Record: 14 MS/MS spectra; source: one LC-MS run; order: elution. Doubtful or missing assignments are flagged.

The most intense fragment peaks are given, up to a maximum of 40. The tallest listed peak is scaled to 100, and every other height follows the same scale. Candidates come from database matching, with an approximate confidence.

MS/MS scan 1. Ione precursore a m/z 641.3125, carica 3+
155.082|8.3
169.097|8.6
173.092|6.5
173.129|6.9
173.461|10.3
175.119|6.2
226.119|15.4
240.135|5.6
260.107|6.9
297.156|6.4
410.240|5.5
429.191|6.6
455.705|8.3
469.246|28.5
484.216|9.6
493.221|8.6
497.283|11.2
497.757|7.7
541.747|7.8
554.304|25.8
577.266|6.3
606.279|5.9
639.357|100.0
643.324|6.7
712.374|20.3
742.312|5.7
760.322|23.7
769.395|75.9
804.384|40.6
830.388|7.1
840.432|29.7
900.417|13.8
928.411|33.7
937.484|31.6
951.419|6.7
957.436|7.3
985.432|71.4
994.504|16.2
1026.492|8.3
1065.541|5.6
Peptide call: SGDRGETGPAGPSGAPGPAGAR
Match confidence: more likely than not, 70%
Other contenders: GPRGKP[Oxidation]GDM[Oxidation]GPAGP[Oxidation]QGPP[Oxidation]GK [less likely, 10%]; GPRGKP[Oxidation]GDM[Oxidation]GPAGPQGP[Oxidation]P[Oxidation]GK [less likely, 10%]
Measured neutral mass: 1920.916 Da
Annotated peaks (top candidate):
155.082|8.3 <internal GP>
169.097|8.6 <internal PA>
173.092|6.5 <?>
173.129|6.9 <?>
173.461|10.3 <?>
175.119|6.2 <y1>
226.119|15.4 <internal GPA>
240.135|5.6 <?>
260.107|6.9 <?>
297.156|6.4 <internal PAGA>
410.240|5.5 <?>
429.191|6.6 <b9++>
455.705|8.3 <b10-H2O++>
469.246|28.5 <y11++>
484.216|9.6 <b11-H2O++>
493.221|8.6 <b11++>
497.283|11.2 <?>
497.757|7.7 <y12++>
541.747|7.8 <b12++>
554.304|25.8 <?>
577.266|6.3 <?>
606.279|5.9 <?>
639.357|100.0 <?>
643.324|6.7 <?>
712.374|20.3 <?>
742.312|5.7 <b8-H2O>
760.322|23.7 <b8>
769.395|75.9 <?>
804.384|40.6 <?>
830.388|7.1 <?>
840.432|29.7 <y10>
900.417|13.8 <a10>
928.411|33.7 <b10>
937.484|31.6 <y11>
951.419|6.7 <?>
957.436|7.3 <a11>
985.432|71.4 <b11>
994.504|16.2 <y12>
1026.492|8.3 <?>
1065.541|5.6 <y13>

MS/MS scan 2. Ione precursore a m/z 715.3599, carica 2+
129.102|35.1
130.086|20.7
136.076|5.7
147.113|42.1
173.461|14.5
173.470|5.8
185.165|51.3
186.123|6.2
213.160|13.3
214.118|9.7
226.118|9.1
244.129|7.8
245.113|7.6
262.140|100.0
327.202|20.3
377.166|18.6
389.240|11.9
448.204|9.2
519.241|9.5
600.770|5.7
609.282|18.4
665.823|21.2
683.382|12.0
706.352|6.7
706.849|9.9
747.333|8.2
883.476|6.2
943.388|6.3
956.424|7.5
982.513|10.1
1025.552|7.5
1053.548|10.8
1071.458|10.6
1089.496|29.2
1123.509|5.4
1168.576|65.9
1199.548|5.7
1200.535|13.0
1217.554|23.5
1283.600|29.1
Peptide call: VLQGERPMAADN[Deamidated]K
Match confidence: almost certain, 99%
Other contenders: nothing close
PTMs: deamidation on N12 | Measured neutral mass: 1428.705 Da
Annotated peaks:
129.102|35.1 <y1-H2O>
130.086|20.7 <y1-NH3>
136.076|5.7 <?>
147.113|42.1 <y1>
173.461|14.5 <?>
173.470|5.8 <?>
185.165|51.3 <a2>
186.123|6.2 <?>
213.160|13.3 <b2>
214.118|9.7 <?>
226.118|9.1 <?>
244.129|7.8 <y2-H2O>
245.113|7.6 <y2-NH3>
262.140|100.0 <y2>
327.202|20.3 <?>
377.166|18.6 <y3>
389.240|11.9 <?>
448.204|9.2 <y4>
519.241|9.5 <y5>
600.770|5.7 <y11-NH3++>
609.282|18.4 <y11++>
665.823|21.2 <y12++>
683.382|12.0 <b6>
706.352|6.7 <parent-H2O++>
706.849|9.9 <parent-NH3++>
747.333|8.2 <y7>
883.476|6.2 <?>
943.388|6.3 <?>
956.424|7.5 <?>
982.513|10.1 <b9>
1025.552|7.5 <a10>
1053.548|10.8 <b10>
1071.458|10.6 <?>
1089.496|29.2 <y10>
1123.509|5.4 <?>
1168.576|65.9 <b11>
1199.548|5.7 <y11-H2O>
1200.535|13.0 <y11-NH3>
1217.554|23.5 <y11>
1283.600|29.1 <b12>

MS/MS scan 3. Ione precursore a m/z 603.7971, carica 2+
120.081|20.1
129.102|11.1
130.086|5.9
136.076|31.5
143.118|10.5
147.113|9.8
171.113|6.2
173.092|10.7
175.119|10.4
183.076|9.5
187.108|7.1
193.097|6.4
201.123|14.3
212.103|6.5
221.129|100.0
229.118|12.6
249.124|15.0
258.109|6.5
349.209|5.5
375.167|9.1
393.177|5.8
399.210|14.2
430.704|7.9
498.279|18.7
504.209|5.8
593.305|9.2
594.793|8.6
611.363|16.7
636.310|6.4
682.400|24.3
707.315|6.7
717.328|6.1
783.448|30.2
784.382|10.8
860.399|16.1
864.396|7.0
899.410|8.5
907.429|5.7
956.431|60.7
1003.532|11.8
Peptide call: QTLFENQNGR
Match confidence: more likely than not, 75%
Other contenders: nothing close
Measured neutral mass: 1205.580 Da
Annotated peaks:
120.081|20.1 <Imm-F>
129.102|11.1 <?>
130.086|5.9 <?>
136.076|31.5 <?>
143.118|10.5 <?>
147.113|9.8 <?>
171.113|6.2 <?>
173.092|10.7 <?>
175.119|10.4 <y1>
183.076|9.5 <?>
187.108|7.1 <?>
193.097|6.4 <?>
201.123|14.3 <?>
212.103|6.5 <b2-H2O>
221.129|100.0 <?>
229.118|12.6 <?>
249.124|15.0 <?>
258.109|6.5 <?>
349.209|5.5 <?>
375.167|9.1 <?>
393.177|5.8 <?>
399.210|14.2 <?>
430.704|7.9 <?>
498.279|18.7 <?>
504.209|5.8 <?>
593.305|9.2 <?>
594.793|8.6 <parent-H2O++>
611.363|16.7 <?>
636.310|6.4 <?>
682.400|24.3 <?>
707.315|6.7 <?>
717.328|6.1 <y6>
783.448|30.2 <?>
784.382|10.8 <?>
860.399|16.1 <?>
864.396|7.0 <y7>
899.410|8.5 <?>
907.429|5.7 <?>
956.431|60.7 <?>
1003.532|11.8 <?>

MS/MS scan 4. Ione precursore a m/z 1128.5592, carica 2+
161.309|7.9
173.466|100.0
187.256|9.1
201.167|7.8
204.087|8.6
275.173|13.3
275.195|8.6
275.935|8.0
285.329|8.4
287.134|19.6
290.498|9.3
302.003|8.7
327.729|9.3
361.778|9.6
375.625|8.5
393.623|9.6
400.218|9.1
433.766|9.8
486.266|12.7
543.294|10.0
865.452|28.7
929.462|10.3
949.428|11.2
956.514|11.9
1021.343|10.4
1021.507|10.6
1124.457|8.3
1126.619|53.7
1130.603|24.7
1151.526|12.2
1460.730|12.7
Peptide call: TGQLPGGANPQQGGQPGPQPNAGK
Match confidence: highly likely, 90%
Other contenders: nothing close
PTMs: none | Measured neutral mass: 2255.104 Da
Annotated peaks:
161.309|7.9 <?>
173.466|100.0 <?>
187.256|9.1 <?>
201.167|7.8 <?>
204.087|8.6 <?>
275.173|13.3 <y3>
275.195|8.6 <?>
275.935|8.0 <?>
285.329|8.4 <?>
287.134|19.6 <b3>
290.498|9.3 <?>
302.003|8.7 <?>
327.729|9.3 <?>
361.778|9.6 <?>
375.625|8.5 <?>
393.623|9.6 <?>
400.218|9.1 <b4>
433.766|9.8 <?>
486.266|12.7 <y5>
543.294|10.0 <?>
865.452|28.7 <y9>
929.462|10.3 <?>
949.428|11.2 <?>
956.514|11.9 <?>
1021.343|10.4 <?>
1021.507|10.6 <b11>
1124.457|8.3 <?>
1126.619|53.7 <?>
1130.603|24.7 <?>
1151.526|12.2 <?>
1460.730|12.7 <y15>

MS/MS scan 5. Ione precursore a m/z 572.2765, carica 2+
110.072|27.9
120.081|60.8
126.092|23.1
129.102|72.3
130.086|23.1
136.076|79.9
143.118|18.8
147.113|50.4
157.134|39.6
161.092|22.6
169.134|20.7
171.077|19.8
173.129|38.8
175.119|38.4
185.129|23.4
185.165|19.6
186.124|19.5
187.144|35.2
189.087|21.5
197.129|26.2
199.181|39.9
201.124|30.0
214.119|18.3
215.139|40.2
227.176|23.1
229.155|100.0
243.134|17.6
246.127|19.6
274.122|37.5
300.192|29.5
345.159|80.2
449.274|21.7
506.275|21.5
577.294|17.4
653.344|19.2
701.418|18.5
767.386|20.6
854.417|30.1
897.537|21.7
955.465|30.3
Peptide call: TSTSNFMSIR
Match confidence: almost certain, 99%
Other contenders: nothing close
PTMs: none | Measured neutral mass: 1142.538 Da
Annotated peaks:
110.072|27.9 <?>
120.081|60.8 <Imm-F>
126.092|23.1 <?>
129.102|72.3 <?>
130.086|23.1 <?>
136.076|79.9 <?>
143.118|18.8 <?>
147.113|50.4 <?>
157.134|39.6 <?>
161.092|22.6 <a2>
169.134|20.7 <?>
171.077|19.8 <b2-H2O>
173.129|38.8 <?>
175.119|38.4 <y1>
185.129|23.4 <?>
185.165|19.6 <?>
186.124|19.5 <?>
187.144|35.2 <?>
189.087|21.5 <b2>
197.129|26.2 <?>
199.181|39.9 <?>
201.124|30.0 <?>
214.119|18.3 <?>
215.139|40.2 <?>
227.176|23.1 <?>
229.155|100.0 <?>
243.134|17.6 <?>
246.127|19.6 <?>
274.122|37.5 <?>
300.192|29.5 <?>
345.159|80.2 <?>
449.274|21.7 <?>
506.275|21.5 <y4>
577.294|17.4 <?>
653.344|19.2 <y5>
701.418|18.5 <?>
767.386|20.6 <y6>
854.417|30.1 <y7>
897.537|21.7 <?>
955.465|30.3 <y8>

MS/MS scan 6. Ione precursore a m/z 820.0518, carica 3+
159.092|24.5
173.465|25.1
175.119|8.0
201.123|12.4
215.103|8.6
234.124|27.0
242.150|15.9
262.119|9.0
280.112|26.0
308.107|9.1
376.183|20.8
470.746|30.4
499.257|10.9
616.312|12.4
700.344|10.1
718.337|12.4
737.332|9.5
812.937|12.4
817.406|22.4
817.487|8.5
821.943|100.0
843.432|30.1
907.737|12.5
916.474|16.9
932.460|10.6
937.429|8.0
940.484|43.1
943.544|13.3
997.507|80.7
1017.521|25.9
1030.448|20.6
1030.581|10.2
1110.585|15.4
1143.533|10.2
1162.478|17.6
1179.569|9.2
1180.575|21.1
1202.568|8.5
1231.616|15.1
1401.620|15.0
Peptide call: NFQN[Deamidated]GKDQNDWIGPPNNNGVTK
Match confidence: more likely than not, 65%
Other contenders: NFQNGKDQN[Deamidated]DWIGPPNNNGVTK [less likely, 15%]; NFQNGKDQ[Deamidated]NDWIGPPNNNGVTK [less likely, 5%]
Measured neutral mass: 2457.134 Da
Annotated peaks (top candidate):
159.092|24.5 <Imm-W>
173.465|25.1 <?>
175.119|8.0 <?>
201.123|12.4 <?>
215.103|8.6 <?>
234.124|27.0 <a2>
242.150|15.9 <?>
262.119|9.0 <b2>
280.112|26.0 <?>
308.107|9.1 <?>
376.183|20.8 <?>
470.746|30.4 <y9++>
499.257|10.9 <y10++>
616.312|12.4 <?>
700.344|10.1 <?>
718.337|12.4 <?>
737.332|9.5 <?>
812.937|12.4 <?>
817.406|22.4 <?>
817.487|8.5 <?>
821.943|100.0 <?>
843.432|30.1 <y8>
907.737|12.5 <?>
916.474|16.9 <?>
932.460|10.6 <?>
937.429|8.0 <?>
940.484|43.1 <y9>
943.544|13.3 <?>
997.507|80.7 <y10>
1017.521|25.9 <?>
1030.448|20.6 <?>
1030.581|10.2 <?>
1110.585|15.4 <y11>
1143.533|10.2 <?>
1162.478|17.6 <b10>
1179.569|9.2 <?>
1180.575|21.1 <?>
1202.568|8.5 <?>
1231.616|15.1 <?>
1401.620|15.0 <?>

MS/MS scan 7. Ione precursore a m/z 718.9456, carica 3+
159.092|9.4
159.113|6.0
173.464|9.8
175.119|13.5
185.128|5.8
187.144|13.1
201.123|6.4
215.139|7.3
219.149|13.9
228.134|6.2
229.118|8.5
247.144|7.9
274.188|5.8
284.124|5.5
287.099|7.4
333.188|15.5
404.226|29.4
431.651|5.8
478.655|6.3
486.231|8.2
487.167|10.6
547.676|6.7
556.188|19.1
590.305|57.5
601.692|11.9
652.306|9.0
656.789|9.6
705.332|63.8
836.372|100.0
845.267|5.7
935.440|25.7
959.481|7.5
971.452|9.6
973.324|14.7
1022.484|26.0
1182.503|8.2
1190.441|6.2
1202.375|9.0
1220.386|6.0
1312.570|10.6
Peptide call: N[Deamidated]GNTC[Carbamidomethyl]HC[Carbamidomethyl]QC[Carbamidomethyl]SVMDWASAR
Match confidence: highly likely, 90%
Other contenders: NGN[Deamidated]TC[Carbamidomethyl]HC[Carbamidomethyl]QC[Carbamidomethyl]SVMDWASAR [less likely, 5%]
PTMs: deamidation on N1, carbamidomethylation on C5, carbamidomethylation on C7 and carbamidomethylation on C9 | Measured neutral mass: 2153.815 Da
Annotated peaks (top candidate):
159.092|9.4 <Imm-W>
159.113|6.0 <?>
173.464|9.8 <?>
175.119|13.5 <y1>
185.128|5.8 <?>
187.144|13.1 <?>
201.123|6.4 <?>
215.139|7.3 <?>
219.149|13.9 <?>
228.134|6.2 <?>
229.118|8.5 <?>
247.144|7.9 <?>
274.188|5.8 <?>
284.124|5.5 <?>
287.099|7.4 <b3>
333.188|15.5 <y3>
404.226|29.4 <y4>
431.651|5.8 <?>
478.655|6.3 <b8-NH3++>
486.231|8.2 <?>
487.167|10.6 <b8++>
547.676|6.7 <?>
556.188|19.1 <?>
590.305|57.5 <y5>
601.692|11.9 <b10-H2O++>
652.306|9.0 <?>
656.789|9.6 <?>
705.332|63.8 <y6>
836.372|100.0 <y7>
845.267|5.7 <b7>
935.440|25.7 <y8>
959.481|7.5 <?>
971.452|9.6 <?>
973.324|14.7 <b8>
1022.484|26.0 <?>
1182.503|8.2 <y10>
1190.441|6.2 <?>
1202.375|9.0 <b10-H2O>
1220.386|6.0 <b10>
1312.570|10.6 <?>

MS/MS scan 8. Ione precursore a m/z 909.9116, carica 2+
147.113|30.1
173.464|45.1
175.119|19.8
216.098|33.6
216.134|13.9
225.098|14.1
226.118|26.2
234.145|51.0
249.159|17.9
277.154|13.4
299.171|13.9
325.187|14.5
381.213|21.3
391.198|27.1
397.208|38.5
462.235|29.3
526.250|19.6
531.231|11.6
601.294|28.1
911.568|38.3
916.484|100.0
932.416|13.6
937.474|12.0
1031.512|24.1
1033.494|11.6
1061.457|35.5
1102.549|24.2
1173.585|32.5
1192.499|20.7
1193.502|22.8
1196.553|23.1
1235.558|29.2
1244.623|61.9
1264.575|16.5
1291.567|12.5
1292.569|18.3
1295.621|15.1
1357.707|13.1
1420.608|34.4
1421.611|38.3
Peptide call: IRDTDMAEEM[Oxidation]VNYSK at M+1
Match confidence: more likely than not, 75%
Other contenders: nothing close
Measured neutral mass: 1817.809 Da (M+1 peak)
Annotated peaks:
147.113|30.1 <y1>
173.464|45.1 <?>
175.119|19.8 <?>
216.098|33.6 <?>
216.134|13.9 <y2-H2O>
225.098|14.1 <?>
226.118|26.2 <?>
234.145|51.0 <y2>
249.159|17.9 <?>
277.154|13.4 <?>
299.171|13.9 <?>
325.187|14.5 <?>
381.213|21.3 <?>
391.198|27.1 <?>
397.208|38.5 <y3>
462.235|29.3 <?>
526.250|19.6 <?>
531.231|11.6 <b9++>
601.294|28.1 <b5>
911.568|38.3 <?>
916.484|100.0 <?>
932.416|13.6 <b8>
937.474|12.0 <?>
1031.512|24.1 <?>
1033.494|11.6 <?>
1061.457|35.5 <b9>
1102.549|24.2 <?>
1173.585|32.5 <?>
1192.499|20.7 <?>
1193.502|22.8 <?>
1196.553|23.1 <?>
1235.558|29.2 <?>
1244.623|61.9 <?>
1264.575|16.5 <?>
1291.567|12.5 <?>
1292.569|18.3 <?>
1295.621|15.1 <?>
1357.707|13.1 <?>
1420.608|34.4 <?>
1421.611|38.3 <b12>

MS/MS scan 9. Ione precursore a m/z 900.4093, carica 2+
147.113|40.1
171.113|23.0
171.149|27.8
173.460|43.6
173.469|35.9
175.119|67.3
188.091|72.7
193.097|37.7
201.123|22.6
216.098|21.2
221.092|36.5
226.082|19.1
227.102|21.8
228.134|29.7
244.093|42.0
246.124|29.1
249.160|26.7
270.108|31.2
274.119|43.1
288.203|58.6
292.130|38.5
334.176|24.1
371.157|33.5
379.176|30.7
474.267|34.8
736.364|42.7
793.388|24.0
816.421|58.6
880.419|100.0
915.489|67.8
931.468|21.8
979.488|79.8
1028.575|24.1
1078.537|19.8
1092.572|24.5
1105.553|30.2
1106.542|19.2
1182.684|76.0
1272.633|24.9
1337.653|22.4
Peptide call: GYNEDEIVSSDIVGM[Oxidation]R
Match confidence: highly likely, 90%
Other contenders: nothing close
PTMs: oxidation on M15 | Measured neutral mass: 1798.804 Da
Annotated peaks:
147.113|40.1 <?>
171.113|23.0 <?>
171.149|27.8 <?>
173.460|43.6 <?>
173.469|35.9 <?>
175.119|67.3 <y1>
188.091|72.7 <?>
193.097|37.7 <a2>
201.123|22.6 <?>
216.098|21.2 <?>
221.092|36.5 <b2>
226.082|19.1 <?>
227.102|21.8 <?>
228.134|29.7 <?>
244.093|42.0 <?>
246.124|29.1 <?>
249.160|26.7 <?>
270.108|31.2 <?>
274.119|43.1 <?>
288.203|58.6 <?>
292.130|38.5 <?>
334.176|24.1 <?>
371.157|33.5 <?>
379.176|30.7 <y3>
474.267|34.8 <?>
736.364|42.7 <?>
793.388|24.0 <y7>
816.421|58.6 <y8-CH4SO>
880.419|100.0 <y8>
915.489|67.8 <y9-CH4SO>
931.468|21.8 <?>
979.488|79.8 <y9>
1028.575|24.1 <y10-CH4SO>
1078.537|19.8 <?>
1092.572|24.5 <y10>
1105.553|30.2 <?>
1106.542|19.2 <?>
1182.684|76.0 <?>
1272.633|24.9 <?>
1337.653|22.4 <?>

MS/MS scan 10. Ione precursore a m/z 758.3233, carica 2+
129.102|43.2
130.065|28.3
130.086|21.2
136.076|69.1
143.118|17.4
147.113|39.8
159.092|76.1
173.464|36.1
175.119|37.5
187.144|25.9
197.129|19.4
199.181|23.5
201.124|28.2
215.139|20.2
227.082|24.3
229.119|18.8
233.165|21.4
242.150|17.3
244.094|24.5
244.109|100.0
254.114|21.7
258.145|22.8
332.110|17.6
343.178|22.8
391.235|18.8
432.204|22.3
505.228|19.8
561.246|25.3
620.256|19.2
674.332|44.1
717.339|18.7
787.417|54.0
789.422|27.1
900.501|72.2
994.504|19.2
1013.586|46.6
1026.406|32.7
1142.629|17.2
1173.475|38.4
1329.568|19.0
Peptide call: WGVFNEYN[Deamidated]NDEK
Match confidence: highly likely, 95%
Other contenders: nothing close
PTMs: deamidation on N8 | Measured neutral mass: 1514.632 Da
Annotated peaks:
129.102|43.2 <y1-H2O>
130.065|28.3 <?>
130.086|21.2 <y1-NH3>
136.076|69.1 <Imm-Y>
143.118|17.4 <?>
147.113|39.8 <y1>
159.092|76.1 <Imm-W>
173.464|36.1 <?>
175.119|37.5 <?>
187.144|25.9 <?>
197.129|19.4 <?>
199.181|23.5 <?>
201.124|28.2 <?>
215.139|20.2 <?>
227.082|24.3 <?>
229.119|18.8 <?>
233.165|21.4 <?>
242.150|17.3 <?>
244.094|24.5 <?>
244.109|100.0 <b2>
254.114|21.7 <?>
258.145|22.8 <y2-H2O>
332.110|17.6 <?>
343.178|22.8 <b3>
391.235|18.8 <?>
432.204|22.3 <?>
505.228|19.8 <y4>
561.246|25.3 <?>
620.256|19.2 <y5>
674.332|44.1 <?>
717.339|18.7 <?>
787.417|54.0 <?>
789.422|27.1 <?>
900.501|72.2 <?>
994.504|19.2 <?>
1013.586|46.6 <?>
1026.406|32.7 <y8>
1142.629|17.2 <?>
1173.475|38.4 <y9>
1329.568|19.0 <y11>

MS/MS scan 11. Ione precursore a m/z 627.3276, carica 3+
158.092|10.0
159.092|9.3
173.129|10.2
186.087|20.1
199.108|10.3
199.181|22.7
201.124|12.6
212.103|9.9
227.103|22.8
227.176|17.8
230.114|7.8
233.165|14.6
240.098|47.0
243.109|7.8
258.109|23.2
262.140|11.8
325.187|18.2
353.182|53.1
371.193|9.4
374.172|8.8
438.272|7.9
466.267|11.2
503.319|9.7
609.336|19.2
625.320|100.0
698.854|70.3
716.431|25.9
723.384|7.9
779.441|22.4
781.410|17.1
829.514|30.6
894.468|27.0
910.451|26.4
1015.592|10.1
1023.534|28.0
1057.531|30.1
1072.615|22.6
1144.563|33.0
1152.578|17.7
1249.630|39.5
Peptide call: EQLIFPEIEYDKVD[Methyl]K
Match confidence: less likely, 35%
Other contenders: EQLIFPEIEYDK[Methyl]VDK [less likely, 35%]; EQLIFPEIEYD[Methyl]KVDK [less likely, 20%]
Measured neutral mass: 1878.961 Da
Annotated peaks (top candidate):
158.092|10.0 <?>
159.092|9.3 <?>
173.129|10.2 <?>
186.087|20.1 <?>
199.108|10.3 <internal PE-CO>
199.181|22.7 <internal LI-CO>
201.124|12.6 <?>
212.103|9.9 <?>
227.103|22.8 <internal PE>
227.176|17.8 <internal LI>
230.114|7.8 <a2>
233.165|14.6 <?>
240.098|47.0 <b2-H2O>
243.109|7.8 <?>
258.109|23.2 <b2>
262.140|11.8 <?>
325.187|18.2 <?>
353.182|53.1 <b3-H2O>
371.193|9.4 <b3>
374.172|8.8 <internal FPE>
438.272|7.9 <?>
466.267|11.2 <b4-H2O>
503.319|9.7 <y4>
609.336|19.2 <?>
625.320|100.0 <y10++>
698.854|70.3 <y11++>
716.431|25.9 <?>
723.384|7.9 <?>
779.441|22.4 <?>
781.410|17.1 <y6>
829.514|30.6 <?>
894.468|27.0 <?>
910.451|26.4 <y7>
1015.592|10.1 <?>
1023.534|28.0 <y8>
1057.531|30.1 <?>
1072.615|22.6 <?>
1144.563|33.0 <?>
1152.578|17.7 <y9>
1249.630|39.5 <y10>

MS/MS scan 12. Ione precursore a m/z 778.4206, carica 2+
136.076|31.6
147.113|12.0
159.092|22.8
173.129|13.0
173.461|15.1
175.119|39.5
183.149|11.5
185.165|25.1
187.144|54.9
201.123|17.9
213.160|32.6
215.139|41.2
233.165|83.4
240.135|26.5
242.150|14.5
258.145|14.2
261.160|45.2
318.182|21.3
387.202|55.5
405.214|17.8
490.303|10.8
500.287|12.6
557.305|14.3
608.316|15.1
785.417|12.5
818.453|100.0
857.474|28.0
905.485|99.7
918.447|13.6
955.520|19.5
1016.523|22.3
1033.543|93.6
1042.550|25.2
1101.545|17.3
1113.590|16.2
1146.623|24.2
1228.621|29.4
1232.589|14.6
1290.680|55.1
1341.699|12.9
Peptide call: TLIDASGLEVGLPDR
Match confidence: almost certain, 99%
Other contenders: nothing close
PTMs: none | Measured neutral mass: 1554.827 Da
Annotated peaks:
136.076|31.6 <?>
147.113|12.0 <?>
159.092|22.8 <?>
173.129|13.0 <?>
173.461|15.1 <?>
175.119|39.5 <y1>
183.149|11.5 <?>
185.165|25.1 <?>
187.144|54.9 <a2>
201.123|17.9 <?>
213.160|32.6 <?>
215.139|41.2 <b2>
233.165|83.4 <?>
240.135|26.5 <internal SGL-H2O>
242.150|14.5 <?>
258.145|14.2 <internal SGL>
261.160|45.2 <?>
318.182|21.3 <?>
387.202|55.5 <y3>
405.214|17.8 <?>
490.303|10.8 <?>
500.287|12.6 <y4>
557.305|14.3 <y5>
608.316|15.1 <?>
785.417|12.5 <y7>
818.453|100.0 <?>
857.474|28.0 <?>
905.485|99.7 <?>
918.447|13.6 <?>
955.520|19.5 <y9>
1016.523|22.3 <?>
1033.543|93.6 <?>
1042.550|25.2 <y10>
1101.545|17.3 <?>
1113.590|16.2 <y11>
1146.623|24.2 <?>
1228.621|29.4 <y12>
1232.589|14.6 <?>
1290.680|55.1 <?>
1341.699|12.9 <y13>

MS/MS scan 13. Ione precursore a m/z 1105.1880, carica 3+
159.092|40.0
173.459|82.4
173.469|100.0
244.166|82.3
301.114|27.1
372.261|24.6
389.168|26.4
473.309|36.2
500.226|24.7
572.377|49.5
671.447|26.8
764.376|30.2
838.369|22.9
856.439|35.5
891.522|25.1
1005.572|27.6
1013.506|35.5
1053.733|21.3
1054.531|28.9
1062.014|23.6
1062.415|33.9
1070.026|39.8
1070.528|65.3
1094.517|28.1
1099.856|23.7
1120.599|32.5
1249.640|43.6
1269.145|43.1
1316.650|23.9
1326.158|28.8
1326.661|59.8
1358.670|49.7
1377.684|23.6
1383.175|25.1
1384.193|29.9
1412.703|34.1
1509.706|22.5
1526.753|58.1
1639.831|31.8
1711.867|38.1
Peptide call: VSDSC[Carbamidomethyl]NNGN[Deamidated]LINWQALNYEDNGYVVTKPK
Match confidence: about even, 50%
Other contenders: VSDSC[Carbamidomethyl]NN[Deamidated]GNLINWQALNYEDNGYVVTKPK [less likely, 35%]
Measured neutral mass: 3312.542 Da
Annotated peaks (top candidate):
159.092|40.0 <Imm-W>
173.459|82.4 <?>
173.469|100.0 <?>
244.166|82.3 <y2>
301.114|27.1 <?>
372.261|24.6 <y3>
389.168|26.4 <b4>
473.309|36.2 <y4>
500.226|24.7 <internal NWQA>
572.377|49.5 <y5>
671.447|26.8 <y6>
764.376|30.2 <?>
838.369|22.9 <?>
856.439|35.5 <?>
891.522|25.1 <y8>
1005.572|27.6 <y9>
1013.506|35.5 <?>
1053.733|21.3 <?>
1054.531|28.9 <?>
1062.014|23.6 <?>
1062.415|33.9 <b10>
1070.026|39.8 <y18++>
1070.528|65.3 <y18++ isotope>
1094.517|28.1 <?>
1099.856|23.7 <?>
1120.599|32.5 <y10>
1249.640|43.6 <y11>
1269.145|43.1 <y22++>
1316.650|23.9 <?>
1326.158|28.8 <y23++>
1326.661|59.8 <y23++ isotope>
1358.670|49.7 <?>
1377.684|23.6 <?>
1383.175|25.1 <y24++>
1384.193|29.9 <?>
1412.703|34.1 <y12>
1509.706|22.5 <?>
1526.753|58.1 <y13>
1639.831|31.8 <y14>
1711.867|38.1 <?>

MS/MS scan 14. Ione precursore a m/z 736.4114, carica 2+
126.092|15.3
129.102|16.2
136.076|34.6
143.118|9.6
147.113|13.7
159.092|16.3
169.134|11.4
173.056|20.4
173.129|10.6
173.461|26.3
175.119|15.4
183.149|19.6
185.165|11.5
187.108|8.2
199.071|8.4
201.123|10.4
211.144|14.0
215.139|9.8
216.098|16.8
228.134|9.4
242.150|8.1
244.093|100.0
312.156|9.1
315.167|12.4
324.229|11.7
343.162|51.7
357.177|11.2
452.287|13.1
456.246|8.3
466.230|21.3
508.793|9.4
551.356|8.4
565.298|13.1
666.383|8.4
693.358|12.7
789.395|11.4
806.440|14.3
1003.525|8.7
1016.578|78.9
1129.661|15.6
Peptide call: DGAVLPIIQVN[Deamidated]GFK
Match confidence: highly likely, 95%
Other contenders: nothing close
PTMs: deamidation on N11 | Measured neutral mass: 1470.808 Da
Annotated peaks:
126.092|15.3 <?>
129.102|16.2 <y1-H2O>
136.076|34.6 <?>
143.118|9.6 <?>
147.113|13.7 <y1>
159.092|16.3 <?>
169.134|11.4 <?>
173.056|20.4 <b2>
173.129|10.6 <?>
173.461|26.3 <?>
175.119|15.4 <?>
183.149|19.6 <internal LP-CO>
185.165|11.5 <?>
187.108|8.2 <?>
199.071|8.4 <?>
201.123|10.4 <?>
211.144|14.0 <internal LP>
215.139|9.8 <?>
216.098|16.8 <a3>
228.134|9.4 <internal QV>
242.150|8.1 <internal IQ>
244.093|100.0 <b3>
312.156|9.1 <?>
315.167|12.4 <a4>
324.229|11.7 <internal LPI>
343.162|51.7 <b4>
357.177|11.2 <?>
452.287|13.1 <internal PIIQ>
456.246|8.3 <b5>
466.230|21.3 <y4>
508.793|9.4 <y9++>
551.356|8.4 <internal PIIQV>
565.298|13.1 <y5>
666.383|8.4 <b7>
693.358|12.7 <y6>
789.395|11.4 <?>
806.440|14.3 <y7>
1003.525|8.7 <?>
1016.578|78.9 <y9>
1129.661|15.6 <y10>

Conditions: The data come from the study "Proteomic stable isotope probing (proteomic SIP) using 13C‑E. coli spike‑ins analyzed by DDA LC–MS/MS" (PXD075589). Recorded for this sample: organism: mouse gut microbiome with Escherichia coli spike-in; material: feces peptides spiked with E. coli peptides; treatment: 13C-labeled E. coli peptide spike-in; dose: 2 atom% 13C. Protein digestion was performed with trypsin. MS/MS on Orbitrap Fusion, fragmentation by HCD.